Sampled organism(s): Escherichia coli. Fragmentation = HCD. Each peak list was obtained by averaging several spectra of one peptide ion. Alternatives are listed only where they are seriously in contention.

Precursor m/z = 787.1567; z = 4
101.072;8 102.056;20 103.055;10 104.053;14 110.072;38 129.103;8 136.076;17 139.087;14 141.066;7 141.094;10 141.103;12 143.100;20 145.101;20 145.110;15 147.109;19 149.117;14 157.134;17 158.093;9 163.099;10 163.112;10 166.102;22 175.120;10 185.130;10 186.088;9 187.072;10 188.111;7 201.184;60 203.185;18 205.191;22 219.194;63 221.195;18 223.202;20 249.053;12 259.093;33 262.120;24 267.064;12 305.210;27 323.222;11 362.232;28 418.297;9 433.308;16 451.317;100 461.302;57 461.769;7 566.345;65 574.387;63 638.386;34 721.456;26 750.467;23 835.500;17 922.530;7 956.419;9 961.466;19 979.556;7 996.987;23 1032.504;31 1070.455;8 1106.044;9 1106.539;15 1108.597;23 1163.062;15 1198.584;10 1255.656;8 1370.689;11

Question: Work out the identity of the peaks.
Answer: 102.06 -> imm. E | 110.07 -> imm. H | 157.13 -> AI-28 internal | 158.09 -> NA-28 internal | 185.13 -> AI internal | 186.09 -> NA internal | 187.07 -> GE internal | 262.12 -> FN internal | 305.21 -> whole tag | 362.23 -> b(1) | 433.31 -> a(2) | 451.32 -> y(1) | 461.30 -> b(2) | 566.35 -> y(2) | 574.39 -> b(3) | 721.46 -> b(4) | 750.47 -> y(4) | 835.50 -> b(5) | 922.53 -> b(6) | 961.47 -> b(15)^2 | 979.56 -> b(7) | 996.99 -> b(16)^2 | 1032.50 -> b(17)^2 | 1106.04 -> b(18)^2 | 1106.54 -> b(18)^2 M+1 | 1108.60 -> b(8) | 1163.06 -> b(19)^2 | 1198.58 -> b(20)^2 | 1255.66 -> b(9) | 1370.69 -> b(10)

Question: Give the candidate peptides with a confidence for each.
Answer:
1. [iTRAQ8plex]-GVLFNSGEFN[Deamidated]GLDHEAAFNAIADK[iTRAQ8plex] | 99%

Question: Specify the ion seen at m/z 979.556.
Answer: The signal at m/z 979.556 is annotated b(7): the first 7 residues (GVLFNSG), charge 1+.

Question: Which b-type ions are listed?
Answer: b1, b2, b3, b4, b5, b6, b7, b8, b9, b10, b15, b16, b17, b18, b19 and b20.

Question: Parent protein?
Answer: Leucine--tRNA ligase (leuS, P07813), residues 379 to 402.